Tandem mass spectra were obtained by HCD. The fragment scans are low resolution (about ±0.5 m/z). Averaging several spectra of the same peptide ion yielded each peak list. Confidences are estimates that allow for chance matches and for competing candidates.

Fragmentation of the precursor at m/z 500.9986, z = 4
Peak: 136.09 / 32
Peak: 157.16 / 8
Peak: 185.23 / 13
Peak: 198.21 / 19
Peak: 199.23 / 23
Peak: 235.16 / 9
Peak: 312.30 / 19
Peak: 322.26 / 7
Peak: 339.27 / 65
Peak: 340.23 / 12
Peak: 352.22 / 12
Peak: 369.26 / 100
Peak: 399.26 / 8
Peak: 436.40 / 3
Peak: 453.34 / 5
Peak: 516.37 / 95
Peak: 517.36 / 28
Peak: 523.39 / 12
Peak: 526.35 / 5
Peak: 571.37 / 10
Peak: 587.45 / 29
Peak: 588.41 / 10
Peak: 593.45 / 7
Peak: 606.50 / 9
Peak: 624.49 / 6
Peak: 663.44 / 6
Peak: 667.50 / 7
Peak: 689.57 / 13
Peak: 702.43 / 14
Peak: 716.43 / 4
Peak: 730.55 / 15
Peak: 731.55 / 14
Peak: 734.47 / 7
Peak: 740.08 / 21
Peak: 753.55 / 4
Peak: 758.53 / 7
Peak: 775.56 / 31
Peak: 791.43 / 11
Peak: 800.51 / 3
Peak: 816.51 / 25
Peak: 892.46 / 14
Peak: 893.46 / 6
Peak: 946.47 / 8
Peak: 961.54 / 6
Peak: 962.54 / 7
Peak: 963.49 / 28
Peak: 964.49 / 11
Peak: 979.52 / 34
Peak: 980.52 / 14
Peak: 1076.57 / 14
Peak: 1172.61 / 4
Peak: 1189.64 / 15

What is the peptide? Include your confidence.
PQLIATFNHYNDAFGHR
Chance of being right: 0.99
Not ruled out: none

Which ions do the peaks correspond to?
312.30: y2+ | 369.26: y3+ | 185.23: y3++ | 516.37: y4+ | 587.45: y5+ | 702.43: y6+ | 816.51: y7+ | 979.52: y8+ | 689.57: y11++ | 740.08: y12++ | 775.56: y13++ | 339.27: b3+ | 523.39: b5+ | 624.49: b6+ | 593.45: b10++ | 961.54: y8-H2O+ | 962.54: y8-NH3+ | 322.26: b3-NH3+ | 606.50: b6-H2O+ | 753.55: b7-H2O+ | 734.47: b13-H2O++ | 198.21: a2+ | 136.09: imm Y | 517.36: y4+ iso1 | 588.41: y5+ iso1 | 980.52: y8+ iso1

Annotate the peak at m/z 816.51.
The peak at m/z 816.51 is y7+: the last 7 residues (NDAFGHR), charge 1+.